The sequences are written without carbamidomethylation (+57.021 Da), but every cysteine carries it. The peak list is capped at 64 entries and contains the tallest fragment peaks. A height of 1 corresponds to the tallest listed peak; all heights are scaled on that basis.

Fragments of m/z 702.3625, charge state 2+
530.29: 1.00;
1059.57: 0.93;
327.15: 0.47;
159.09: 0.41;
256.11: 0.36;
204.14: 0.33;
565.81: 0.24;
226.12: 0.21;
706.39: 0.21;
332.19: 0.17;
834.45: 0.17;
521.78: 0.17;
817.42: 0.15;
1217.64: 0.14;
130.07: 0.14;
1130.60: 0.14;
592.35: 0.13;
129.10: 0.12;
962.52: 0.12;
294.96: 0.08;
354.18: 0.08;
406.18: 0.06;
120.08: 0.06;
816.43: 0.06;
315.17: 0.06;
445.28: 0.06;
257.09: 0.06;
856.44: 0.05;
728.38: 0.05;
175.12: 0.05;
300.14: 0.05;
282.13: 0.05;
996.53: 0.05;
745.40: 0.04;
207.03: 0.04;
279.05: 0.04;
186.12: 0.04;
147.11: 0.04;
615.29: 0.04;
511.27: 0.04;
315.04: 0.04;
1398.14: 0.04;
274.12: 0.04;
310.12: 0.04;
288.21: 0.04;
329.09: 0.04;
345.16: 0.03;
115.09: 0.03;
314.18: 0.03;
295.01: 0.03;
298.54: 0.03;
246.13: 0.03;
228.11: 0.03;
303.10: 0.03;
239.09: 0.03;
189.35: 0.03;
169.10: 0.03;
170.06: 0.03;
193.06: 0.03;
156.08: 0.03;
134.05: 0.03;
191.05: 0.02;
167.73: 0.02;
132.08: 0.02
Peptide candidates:
1. WSAPQQNFLQGK | 0.99
Mods: none
Monoisotopic mass: 1402.6993 Da
Error: +7.9 ppm
Backbone bonds with an ion: 10 of 11
Species: Homo sapiens
Observed mass: 1402.710 Da
Order not fixed by the main ion series: P4-Q5
Identified fragments:
imm F 120.08
y1-H2O 129.10
y1 147.11
imm W 159.09
int(AP) 169.10
y2-H2O 186.12
y2 204.14
int(PQ) 226.12
a2 246.13
b2-H2O 256.11
b2 274.12
y3-H2O 314.18
y3-NH3 315.17
b3-H2O 327.15
y3 332.19
int(PQQ) 354.18
y4 445.28
y9-NH3^2+ 521.78
y9^2+ 530.29
y10^2+ 565.81
y5 592.35
int(PQQNF) 615.29
y6 706.39
int(PQQNFL) 728.38
y7-NH3 817.42
y7 834.45
y9 1059.57
y10 1130.60
y11 1217.64

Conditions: The sample is from Homo sapiens. The sample was digested using trypsin. Ion dissociation was performed by HCD.